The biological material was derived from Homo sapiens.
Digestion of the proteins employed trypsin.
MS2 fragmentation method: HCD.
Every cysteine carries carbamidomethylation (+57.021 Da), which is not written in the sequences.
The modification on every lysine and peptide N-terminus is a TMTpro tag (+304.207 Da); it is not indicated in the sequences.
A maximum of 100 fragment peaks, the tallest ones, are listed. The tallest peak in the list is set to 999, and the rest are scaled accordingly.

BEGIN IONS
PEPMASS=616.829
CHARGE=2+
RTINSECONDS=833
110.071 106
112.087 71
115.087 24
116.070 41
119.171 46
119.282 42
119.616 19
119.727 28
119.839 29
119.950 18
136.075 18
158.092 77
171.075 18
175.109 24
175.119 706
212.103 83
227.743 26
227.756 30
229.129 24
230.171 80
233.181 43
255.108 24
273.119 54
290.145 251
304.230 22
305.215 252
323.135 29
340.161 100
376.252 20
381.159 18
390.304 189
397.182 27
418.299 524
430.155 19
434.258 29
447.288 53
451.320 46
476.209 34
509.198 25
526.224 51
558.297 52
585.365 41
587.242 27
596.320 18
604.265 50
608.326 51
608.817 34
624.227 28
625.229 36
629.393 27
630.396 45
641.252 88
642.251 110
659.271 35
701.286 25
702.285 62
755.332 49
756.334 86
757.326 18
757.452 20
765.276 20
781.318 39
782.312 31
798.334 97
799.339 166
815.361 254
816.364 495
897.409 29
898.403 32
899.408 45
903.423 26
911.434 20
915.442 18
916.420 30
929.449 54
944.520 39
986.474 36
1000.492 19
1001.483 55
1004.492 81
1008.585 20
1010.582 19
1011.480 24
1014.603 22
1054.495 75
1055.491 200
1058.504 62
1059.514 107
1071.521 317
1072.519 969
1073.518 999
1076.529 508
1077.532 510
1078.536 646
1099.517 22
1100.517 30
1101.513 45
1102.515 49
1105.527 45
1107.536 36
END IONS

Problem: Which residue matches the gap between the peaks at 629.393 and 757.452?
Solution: Between the peaks lies a gap of 128.059, matching glutamine (Q), for which the residue mass is 128.059.

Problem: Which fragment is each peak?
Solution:
175.119: y1
290.145: y2
476.209: y4
604.265: y5
815.361: y7
418.299: b1
629.393: b3
757.452: b4
158.092: y1-NH3
273.119: y2-NH3
587.242: y5-NH3
701.286: y6-NH3
798.334: y7-NH3
390.304: a1
340.161: int(PNQ)
397.182: int(PNQG)
430.155: int(QGED)
526.224: int(PNQGE)
641.252: int(PNQGED)
112.087: imm R-NH3
305.215: whole tag

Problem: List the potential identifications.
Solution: LPNQGEDR (95%)

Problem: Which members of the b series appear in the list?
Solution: b1, b3 and b4.

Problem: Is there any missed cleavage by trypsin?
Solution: None present.